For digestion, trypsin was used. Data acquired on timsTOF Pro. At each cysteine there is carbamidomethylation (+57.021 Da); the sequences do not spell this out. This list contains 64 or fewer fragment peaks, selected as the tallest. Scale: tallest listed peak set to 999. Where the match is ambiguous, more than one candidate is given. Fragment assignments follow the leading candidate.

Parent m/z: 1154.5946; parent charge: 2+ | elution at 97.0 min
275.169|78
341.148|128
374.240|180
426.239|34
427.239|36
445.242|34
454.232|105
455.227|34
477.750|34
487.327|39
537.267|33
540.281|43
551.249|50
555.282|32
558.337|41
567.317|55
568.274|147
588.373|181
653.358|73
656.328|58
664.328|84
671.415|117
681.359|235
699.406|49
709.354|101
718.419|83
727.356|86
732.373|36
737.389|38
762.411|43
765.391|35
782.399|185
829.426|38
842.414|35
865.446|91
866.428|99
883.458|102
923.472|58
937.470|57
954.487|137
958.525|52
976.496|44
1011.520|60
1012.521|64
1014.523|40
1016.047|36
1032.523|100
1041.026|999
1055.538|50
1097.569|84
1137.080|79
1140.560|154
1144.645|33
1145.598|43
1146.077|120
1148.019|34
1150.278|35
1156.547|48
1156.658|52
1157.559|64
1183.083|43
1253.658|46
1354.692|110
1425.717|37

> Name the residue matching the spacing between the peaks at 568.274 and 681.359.
Gap 113.085: leucine or isoleucine (L/I), residue mass 113.084.

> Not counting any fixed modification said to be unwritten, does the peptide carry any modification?
No.

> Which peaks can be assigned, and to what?
275.169 (y2), 374.240 (y3), 487.327 (y4), 588.373 (y5), 1011.520 (y8), 1140.560 (y9), 1253.658 (y10), 1354.692 (y11), 1425.717 (y12), 1041.026 (y18(2+)), 1097.569 (y19(2+)), 568.274 (b5), 681.359 (b6), 782.399 (b7), 883.458 (b8), 954.487 (b9), 1055.538 (b10), 699.406 (y6-H2O), 1032.523 (y18-NH3(2+)), 551.249 (b5-NH3), 664.328 (b6-NH3), 865.446 (b8-H2O), 866.428 (b8-NH3), 937.470 (b9-NH3), 540.281 (a5), 653.358 (a6), 1145.598 (prec-H2O(2+)), 1146.077 (prec-NH3(2+)), 341.148 (internal PDQ), 454.232 (internal LPDQ), 555.282 (internal PDQLT), 656.328 (internal PDQLTT), 1012.521 (y8 13C)

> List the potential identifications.
NLPDQLTTATIEMYETIVQK (99%)